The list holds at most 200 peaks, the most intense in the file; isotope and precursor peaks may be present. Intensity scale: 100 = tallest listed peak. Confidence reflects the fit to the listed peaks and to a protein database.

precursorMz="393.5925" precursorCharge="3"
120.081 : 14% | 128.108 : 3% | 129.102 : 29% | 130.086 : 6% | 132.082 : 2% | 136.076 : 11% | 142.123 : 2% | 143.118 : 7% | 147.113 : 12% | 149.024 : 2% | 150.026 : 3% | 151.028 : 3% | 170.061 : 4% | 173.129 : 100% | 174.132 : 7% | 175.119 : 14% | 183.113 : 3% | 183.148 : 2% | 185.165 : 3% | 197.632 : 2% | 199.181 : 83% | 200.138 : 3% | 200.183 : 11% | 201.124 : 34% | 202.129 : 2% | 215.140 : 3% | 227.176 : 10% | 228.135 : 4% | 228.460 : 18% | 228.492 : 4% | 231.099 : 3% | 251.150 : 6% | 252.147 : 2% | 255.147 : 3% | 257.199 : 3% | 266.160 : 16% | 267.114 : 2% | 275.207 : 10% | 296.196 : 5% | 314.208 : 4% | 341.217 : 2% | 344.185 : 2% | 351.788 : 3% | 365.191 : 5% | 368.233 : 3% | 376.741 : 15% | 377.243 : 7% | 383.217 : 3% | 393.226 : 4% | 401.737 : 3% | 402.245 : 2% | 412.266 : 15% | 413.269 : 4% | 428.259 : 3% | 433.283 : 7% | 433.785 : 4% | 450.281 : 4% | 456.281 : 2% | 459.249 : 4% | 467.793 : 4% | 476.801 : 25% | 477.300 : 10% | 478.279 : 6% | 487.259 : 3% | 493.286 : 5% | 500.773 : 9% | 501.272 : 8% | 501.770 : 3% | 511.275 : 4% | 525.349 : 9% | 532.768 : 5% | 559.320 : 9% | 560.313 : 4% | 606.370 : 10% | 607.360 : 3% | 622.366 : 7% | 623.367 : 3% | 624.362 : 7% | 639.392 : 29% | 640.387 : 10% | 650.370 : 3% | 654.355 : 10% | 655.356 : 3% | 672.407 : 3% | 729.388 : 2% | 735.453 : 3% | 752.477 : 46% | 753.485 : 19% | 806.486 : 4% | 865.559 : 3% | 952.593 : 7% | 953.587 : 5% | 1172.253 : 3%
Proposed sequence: LISLLNLHKK
Reliability: 99%
Modifications: none
Elemental formula: C55H99N15O13
Calculated mass: 1177.7547 Da
Precursor mass error: +0.8 ppm
Backbone bonds with an ion: 8 of 9
Protein: Zinc finger and BTB domain-containing protein 17 (ZBTB17, Q13105)
Location: 373-382
Taxon: Homo sapiens
Neutral mass: 1177.756 Da
Peak labels: 129.102 (y1-H2O), 130.086 (y1-NH3), 147.113 (y1), 173.129 (internal IS-CO), 174.132 (internal IS-CO isotope), 183.113 (internal IS-H2O), 199.181 (a2), 200.138 (internal LN-CO), 200.183 (a2 isotope), 201.124 (internal IS), 202.129 (internal IS isotope), 227.176 (b2), 228.135 (internal LN), 251.150 (internal LH), 257.199 (y2-H2O), 266.160 (internal HK), 275.207 (y2), 296.196 (b3-H2O), 314.208 (b3), 341.217 (internal LLN), 365.191 (internal NLH), 368.233 (y6-NH3^2), 376.741 (y6^2), 377.243 (y6^2 isotope), 412.266 (y3), 413.269 (y3 isotope), 433.283 (y7^2), 433.785 (y7^2 isotope), 467.793 (y8-H2O^2), 476.801 (y8^2), 477.300 (y8^2 isotope), 478.279 (internal LNLH), 493.286 (internal NLHK), 525.349 (y4), 622.366 (y5-NH3), 623.367 (y5-NH3 isotope), 639.392 (y5), 735.453 (y6-NH3), 752.477 (y6), 753.485 (y6 isotope), 865.559 (y7), 952.593 (y8)

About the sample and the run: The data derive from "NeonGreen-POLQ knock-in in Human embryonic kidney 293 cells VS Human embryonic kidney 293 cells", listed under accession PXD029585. The sample derives from Homo sapiens. Recorded for this sample: strain: HEK-293T; material: nuclear extract; extract: mNeonGreen-Trap immunoprecipitation. Proteins were subjected to digestion with trypsin. Acquisition: HCD on Orbitrap Exploris 480.